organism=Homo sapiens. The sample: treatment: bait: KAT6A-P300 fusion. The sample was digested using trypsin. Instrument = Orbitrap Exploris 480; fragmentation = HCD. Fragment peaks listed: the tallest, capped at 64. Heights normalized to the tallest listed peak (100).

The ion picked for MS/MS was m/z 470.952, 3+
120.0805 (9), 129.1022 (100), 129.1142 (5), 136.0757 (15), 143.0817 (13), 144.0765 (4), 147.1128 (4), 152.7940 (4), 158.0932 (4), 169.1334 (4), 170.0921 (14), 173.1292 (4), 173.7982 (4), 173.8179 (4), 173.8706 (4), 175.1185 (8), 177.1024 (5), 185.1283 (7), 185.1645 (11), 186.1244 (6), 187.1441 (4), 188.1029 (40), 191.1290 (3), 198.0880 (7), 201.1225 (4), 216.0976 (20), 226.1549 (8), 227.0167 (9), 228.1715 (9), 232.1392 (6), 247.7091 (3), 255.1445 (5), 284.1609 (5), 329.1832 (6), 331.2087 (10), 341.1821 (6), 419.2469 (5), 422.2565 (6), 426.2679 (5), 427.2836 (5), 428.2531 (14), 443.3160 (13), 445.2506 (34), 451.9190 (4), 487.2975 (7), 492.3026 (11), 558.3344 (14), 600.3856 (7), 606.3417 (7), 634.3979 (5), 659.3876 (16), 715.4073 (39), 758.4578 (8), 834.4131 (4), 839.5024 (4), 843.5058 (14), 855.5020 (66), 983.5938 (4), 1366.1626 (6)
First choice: [+57.0215]-SALVKPVTINVGR - medium
Fragment matches:
120.0805 9 n/a
129.1022 100 n/a
129.1142 5 imm(R)
136.0757 15 n/a
143.0817 13 n/a
144.0765 4 n/a
147.1128 4 n/a
152.7940 4 n/a
158.0932 4 y1-NH3
169.1334 4 n/a
170.0921 14 n/a
173.1292 4 int VT-CO
173.7982 4 n/a
173.8179 4 n/a
173.8706 4 n/a
175.1185 8 y1
177.1024 5 n/a
185.1283 7 int AL
185.1645 11 n/a
186.1244 6 n/a
187.1441 4 n/a
188.1029 40 a2
191.1290 3 n/a
198.0880 7 b2-H2O
201.1225 4 int VT
216.0976 20 b2
226.1549 8 int KP
227.0167 9 n/a
228.1715 9 int VK
232.1392 6 y2
247.7091 3 n/a
255.1445 5 n/a
284.1609 5 n/a
329.1832 6 b3
331.2087 10 y3
341.1821 6 n/a
419.2469 5 y8-H2O++
422.2565 6 n/a
426.2679 5 int KPVT
427.2836 5 n/a
428.2531 14 b4
443.3160 13 n/a
445.2506 34 y4
451.9190 4 n/a
487.2975 7 n/a
492.3026 11 y9++
558.3344 14 y5
600.3856 7 n/a
606.3417 7 n/a
634.3979 5 n/a
659.3876 16 y6
715.4073 39 n/a
758.4578 8 y7
834.4131 4 n/a
839.5024 4 n/a
843.5058 14 n/a
855.5020 66 y8
983.5938 4 y9
1366.1626 6 n/a